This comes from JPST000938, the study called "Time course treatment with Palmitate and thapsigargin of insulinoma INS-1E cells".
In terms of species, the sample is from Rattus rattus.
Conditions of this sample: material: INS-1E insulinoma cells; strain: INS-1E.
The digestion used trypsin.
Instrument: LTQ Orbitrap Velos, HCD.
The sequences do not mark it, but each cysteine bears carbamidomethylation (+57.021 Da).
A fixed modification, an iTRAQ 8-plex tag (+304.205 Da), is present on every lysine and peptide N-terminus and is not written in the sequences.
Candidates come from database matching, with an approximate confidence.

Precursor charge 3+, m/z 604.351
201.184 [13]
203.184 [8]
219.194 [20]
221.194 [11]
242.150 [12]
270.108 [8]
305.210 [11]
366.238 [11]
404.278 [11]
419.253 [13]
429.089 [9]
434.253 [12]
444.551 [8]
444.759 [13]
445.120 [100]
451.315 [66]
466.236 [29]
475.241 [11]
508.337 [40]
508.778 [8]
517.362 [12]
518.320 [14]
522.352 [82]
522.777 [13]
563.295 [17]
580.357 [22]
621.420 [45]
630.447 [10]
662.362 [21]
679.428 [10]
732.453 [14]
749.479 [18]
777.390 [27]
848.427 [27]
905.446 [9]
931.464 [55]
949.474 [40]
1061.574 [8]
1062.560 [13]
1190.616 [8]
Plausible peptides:
1. EEVDATLQVAK, very strong, 99%
Chemical formula: C65[13C]14H135N19[15N]2O26
Calculated mass: 1810.0298 Da
Explained intensity: 53%
Precursor neutral mass: 1810.031 Da
Explained peaks:
int(LQ): 242.15
intact tag: 305.21
b1: 434.25
y1: 451.32
y2: 522.35
b2: 563.30
y3: 621.42
b3: 662.36
y4-NH3: 732.45
y4: 749.48
b4: 777.39
b5: 848.43
b6-H2O: 931.46
b6: 949.47
b7: 1062.56
b8: 1190.62